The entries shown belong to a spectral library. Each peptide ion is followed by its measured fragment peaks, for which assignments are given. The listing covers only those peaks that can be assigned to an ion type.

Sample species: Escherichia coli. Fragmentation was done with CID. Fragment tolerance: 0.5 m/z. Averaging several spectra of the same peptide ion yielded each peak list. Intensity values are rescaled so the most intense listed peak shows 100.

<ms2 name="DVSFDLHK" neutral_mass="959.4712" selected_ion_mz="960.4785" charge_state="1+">
<mz_values>397.3 641.2 659.2 746.3 786.3 796.3 797.3 814.2 815.2 827.4 828.5 845.5 846.4 942.4</mz_values>
<intensity_values>14 8 10 15 29 18 10 85 19 9 3 37 12 100</intensity_values>
<label>"y3" "y5-H2O" "b6-H2O or y5" "y6" "a7" "b7-H2O" "b7-H2O isotope" "b7" "b7 isotope" "y7-H2O" "y7-H2O isotope" "y7" "y7 isotope" "precursor-H2O"</label>
</ms2>
Confidence: secure, 99%

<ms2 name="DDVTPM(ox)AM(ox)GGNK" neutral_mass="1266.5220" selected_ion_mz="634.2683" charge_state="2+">
<mz_values>231.0 302.0 330.2 403.1 413.2 414.2 419.2 431.1 432.2 469.8 519.2 522.0 593.2 625.1 740.3 746.1 837.2 838.3 893.1 938.2 939.2</mz_values>
<intensity_values>6 4 11 3 16 2 22 36 8 24 17 10 8 37 3 9 100 40 4 47 20</intensity_values>
<label>"b2" "a3" "b3" "a4" "b4-H2O" "b4-H2O isotope" "y8^2" "b4" "b4 isotope" "y9^2" "y10^2" "y5" "y6" "precursor-H2O^2" "y7" "b7" "y8" "y8 isotope" "b8" "y9" "y9 isotope"</label>
</ms2>
Confidence: secure, 99%